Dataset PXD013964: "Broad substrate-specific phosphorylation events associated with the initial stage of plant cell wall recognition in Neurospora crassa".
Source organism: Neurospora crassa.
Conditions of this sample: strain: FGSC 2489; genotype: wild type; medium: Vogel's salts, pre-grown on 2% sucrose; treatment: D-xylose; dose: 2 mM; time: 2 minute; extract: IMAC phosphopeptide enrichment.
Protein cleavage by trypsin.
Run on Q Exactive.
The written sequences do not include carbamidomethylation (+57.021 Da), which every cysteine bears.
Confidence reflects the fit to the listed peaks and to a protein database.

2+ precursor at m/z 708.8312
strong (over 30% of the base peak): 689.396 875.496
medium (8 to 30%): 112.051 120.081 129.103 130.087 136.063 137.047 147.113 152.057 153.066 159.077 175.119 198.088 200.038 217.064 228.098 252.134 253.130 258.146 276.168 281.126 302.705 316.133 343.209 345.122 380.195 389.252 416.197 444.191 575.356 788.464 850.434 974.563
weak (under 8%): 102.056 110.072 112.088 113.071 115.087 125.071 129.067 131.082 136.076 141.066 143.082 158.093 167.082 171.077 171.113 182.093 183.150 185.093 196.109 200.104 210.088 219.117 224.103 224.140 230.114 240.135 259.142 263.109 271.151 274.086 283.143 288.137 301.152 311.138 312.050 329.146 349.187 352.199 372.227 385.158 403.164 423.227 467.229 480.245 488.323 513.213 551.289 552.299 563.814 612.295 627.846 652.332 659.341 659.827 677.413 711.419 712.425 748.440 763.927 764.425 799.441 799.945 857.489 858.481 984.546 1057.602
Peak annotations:
imm(R-NH3)	112.088
b(2)	129.067
y(1)-NH3	158.093
y(1)	175.119
b(3)-H3PO4	198.088
y(2)-NH3	259.142
y(2)	276.168
internal SVN-H2O	283.143
internal SVN	301.152
b(4)-H3PO4	345.122
y(3)-NH3	372.227
y(3)	389.252
b(5)-H3PO4	444.191
y(4)	488.323
y(10)-H2O++	552.299
y(5)	575.356
y(6)	689.396
y(7)	788.464
y(8)-H2O	857.489
y(8)-NH3	858.481
y(8)	875.496
y(9)	974.563
y(10)-CH4SO	1057.602
Interpretation: AGS[Phospho]M[Oxidation]VSVNSVLTR, near certain, 99%
Modifications: phosphorylation on S3 and oxidation on M4; Elemental formula: C54H98N17O23PS; Bond coverage: 10 of 12; Protein match: Myb-like domain-containing protein (NCU01991, Q7SFP0); Taxon: Neurospora crassa; Order taken from the database: A1-G2, S3-M4